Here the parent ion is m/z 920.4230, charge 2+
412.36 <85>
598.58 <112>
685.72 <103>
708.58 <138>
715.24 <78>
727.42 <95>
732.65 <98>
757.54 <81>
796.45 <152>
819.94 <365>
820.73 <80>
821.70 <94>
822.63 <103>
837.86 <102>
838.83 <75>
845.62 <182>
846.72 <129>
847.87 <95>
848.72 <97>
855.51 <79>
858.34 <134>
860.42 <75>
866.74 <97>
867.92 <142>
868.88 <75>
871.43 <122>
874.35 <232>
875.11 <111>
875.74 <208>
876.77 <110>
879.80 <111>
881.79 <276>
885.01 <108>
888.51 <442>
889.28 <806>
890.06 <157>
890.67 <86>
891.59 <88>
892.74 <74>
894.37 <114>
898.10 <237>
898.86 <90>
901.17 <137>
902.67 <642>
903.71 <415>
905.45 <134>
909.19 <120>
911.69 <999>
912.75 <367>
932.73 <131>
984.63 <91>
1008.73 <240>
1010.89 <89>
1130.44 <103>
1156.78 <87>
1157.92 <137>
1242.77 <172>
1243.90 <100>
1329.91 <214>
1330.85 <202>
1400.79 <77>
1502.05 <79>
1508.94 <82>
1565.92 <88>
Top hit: M(+15.99)TYVSSFYHAFSGAQK
P(correct): 0.99
Mods: oxidation on M1; Elemental formula: C84H118N20O25S; Theoretical neutral mass: 1838.8298 Da; Intensity explained: 24%; Cleavage: one end was not made by the enzyme; Order taken from the database: M1-Y3, S6-F7, A10-A14, Q15-K16
Matched peaks:
412.36 <85> [b3]
598.58 <112> [b5]
685.72 <103> [n/a]
708.58 <138> [y7]
715.24 <78> [y13^2]
727.42 <95> [n/a]
732.65 <98> [n/a]
757.54 <81> [n/a]
796.45 <152> [n/a]
819.94 <365> [n/a]
820.73 <80> [n/a]
821.70 <94> [n/a]
822.63 <103> [n/a]
837.86 <102> [n/a]
838.83 <75> [n/a]
845.62 <182> [y8]
846.72 <129> [n/a]
847.87 <95> [n/a]
848.72 <97> [n/a]
855.51 <79> [n/a]
858.34 <134> [n/a]
860.42 <75> [n/a]
866.74 <97> [n/a]
867.92 <142> [n/a]
868.88 <75> [n/a]
871.43 <122> [n/a]
874.35 <232> [n/a]
875.11 <111> [n/a]
875.74 <208> [n/a]
876.77 <110> [n/a]
879.80 <111> [n/a]
881.79 <276> [n/a]
885.01 <108> [n/a]
888.51 <442> [n/a]
889.28 <806> [n/a]
890.06 <157> [n/a]
890.67 <86> [n/a]
891.59 <88> [n/a]
892.74 <74> [n/a]
894.37 <114> [n/a]
898.10 <237> [n/a]
898.86 <90> [n/a]
901.17 <137> [n/a]
902.67 <642> [n/a]
903.71 <415> [n/a]
905.45 <134> [n/a]
909.19 <120> [n/a]
911.69 <999> [precursor-H2O^2]
912.75 <367> [n/a]
932.73 <131> [n/a]
984.63 <91> [n/a]
1008.73 <240> [y9]
1010.89 <89> [n/a]
1130.44 <103> [n/a]
1156.78 <87> [n/a]
1157.92 <137> [n/a]
1242.77 <172> [y11]
1243.90 <100> [y11 isotope]
1329.91 <214> [y12]
1330.85 <202> [y12 isotope]
1400.79 <77> [n/a]
1502.05 <79> [n/a]
1508.94 <82> [n/a]
1565.92 <88> [b14]

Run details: Source species: Homo sapiens. Recorded for this sample: material: carotid atherosclerotic plaque tissue; clinical group: carotid atherosclerosis; method: SDS-PAGE in-gel tryptic digest, label-free LC-MS/MS; fraction: gel band 5. Enzymatic digestion was performed using trypsin. Fragmentation | CID. Fragment masses are of low resolution, good to about 0.5 m/z.